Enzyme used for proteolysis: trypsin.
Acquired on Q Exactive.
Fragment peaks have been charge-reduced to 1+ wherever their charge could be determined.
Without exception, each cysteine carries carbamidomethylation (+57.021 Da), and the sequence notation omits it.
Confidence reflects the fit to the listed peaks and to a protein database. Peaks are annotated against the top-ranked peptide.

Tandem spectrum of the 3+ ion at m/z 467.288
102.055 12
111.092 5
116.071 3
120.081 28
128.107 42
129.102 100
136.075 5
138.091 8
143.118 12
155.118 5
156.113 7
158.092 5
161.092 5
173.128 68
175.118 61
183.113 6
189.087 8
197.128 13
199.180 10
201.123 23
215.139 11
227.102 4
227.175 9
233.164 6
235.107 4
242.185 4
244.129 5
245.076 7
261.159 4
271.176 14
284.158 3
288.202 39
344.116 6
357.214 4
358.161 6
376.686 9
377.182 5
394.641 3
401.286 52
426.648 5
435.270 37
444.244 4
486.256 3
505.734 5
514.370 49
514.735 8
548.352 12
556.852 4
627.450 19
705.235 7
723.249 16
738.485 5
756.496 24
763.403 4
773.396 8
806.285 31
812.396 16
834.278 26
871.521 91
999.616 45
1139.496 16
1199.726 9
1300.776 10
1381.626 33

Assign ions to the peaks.
  871.521 y7
  173.128 a2
  175.118 y1
  401.286 y3
  514.370 y4
  999.616 y8
  288.202 y2
  756.496 y6
  201.123 b2
  627.450 y5
  271.176 y2-NH3
  102.055 imm. E
  1300.776 y11
  199.180 internal LL-CO
  1199.726 y10
  227.175 internal LL
  189.087 internal TS
  773.396 b7
  245.076 internal DE
  183.113 b2-H2O
  358.161 internal DEL
  244.129 internal KD
  158.092 y1-NH3
  738.485 y6-H2O
  161.092 internal TS-CO
  357.214 internal LKD
  444.244 internal SLKD
  556.852 y9++
  242.185 internal LK
  486.256 internal LKDE

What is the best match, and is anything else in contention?
VTSLKDELLIIR - 0.99

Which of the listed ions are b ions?
b2 and b7.

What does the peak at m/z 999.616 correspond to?
The signal at m/z 999.616 corresponds to y8, namely the last 8 residues (KDELLIIR), charge 1+.

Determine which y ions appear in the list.
y1, y2, y3, y4, y5, y6, y7, y8, y9, y10 and y11.

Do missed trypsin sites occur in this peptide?
Number missed: 1, directly after K5.